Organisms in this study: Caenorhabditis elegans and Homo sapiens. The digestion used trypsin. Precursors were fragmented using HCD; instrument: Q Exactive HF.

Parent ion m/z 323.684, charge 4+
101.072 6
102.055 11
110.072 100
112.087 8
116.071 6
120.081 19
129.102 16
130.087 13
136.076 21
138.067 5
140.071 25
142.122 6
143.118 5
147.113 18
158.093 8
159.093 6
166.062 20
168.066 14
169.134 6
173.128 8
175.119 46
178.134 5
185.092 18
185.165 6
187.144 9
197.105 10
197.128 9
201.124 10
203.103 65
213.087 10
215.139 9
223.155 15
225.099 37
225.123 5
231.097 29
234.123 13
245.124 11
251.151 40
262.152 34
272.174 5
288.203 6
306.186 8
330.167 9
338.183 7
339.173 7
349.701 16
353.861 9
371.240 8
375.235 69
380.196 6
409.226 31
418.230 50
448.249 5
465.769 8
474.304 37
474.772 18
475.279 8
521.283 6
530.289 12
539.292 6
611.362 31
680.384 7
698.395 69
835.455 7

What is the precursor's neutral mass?
1290.707 Da, obtained as 4 × (m/z − 1.00728).

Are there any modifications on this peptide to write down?
None.

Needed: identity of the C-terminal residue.
Arginine, i.e. R.

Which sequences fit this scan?
LTELHSHVLSR (confident, 99%)

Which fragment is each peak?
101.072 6 ?
102.055 11 immonium E
110.072 100 immonium H
112.087 8 immonium R-NH3
116.071 6 ?
120.081 19 ?
129.102 16 ?
130.087 13 ?
136.076 21 ?
138.067 5 ?
140.071 25 ?
142.122 6 ?
143.118 5 ?
147.113 18 ?
158.093 8 y1-NH3+
159.093 6 ?
166.062 20 ?
168.066 14 ?
169.134 6 ?
173.128 8 int(LS-CO)
175.119 46 y1+
178.134 5 ?
185.092 18 ?
185.165 6 ?
187.144 9 a2+
197.105 10 int(HS-CO)
197.128 9 b2-H2O+
201.124 10 int(LS)
203.103 65 int(TE-CO)
213.087 10 int(TE-H2O)
215.139 9 b2+
223.155 15 int(LH-CO)
225.099 37 int(HS)
225.123 5 ?
231.097 29 int(TE)
234.123 13 ?
245.124 11 y2-NH3+
251.151 40 int(LH)
262.152 34 y2+
272.174 5 ?
288.203 6 ?
306.186 8 y5++
330.167 9 ?
338.183 7 int(LHS)
339.173 7 ?
349.701 16 y6++
353.861 9 ?
371.240 8 ?
375.235 69 y3+
380.196 6 int(ELH)
409.226 31 y7-H2O++
418.230 50 y7++
448.249 5 ?
465.769 8 y8-H2O++
474.304 37 y4+
474.772 18 y8++
475.279 8 ?
521.283 6 ?
530.289 12 y9-H2O++
539.292 6 y9++
611.362 31 y5+
680.384 7 y6-H2O+
698.395 69 y6+
835.455 7 y7+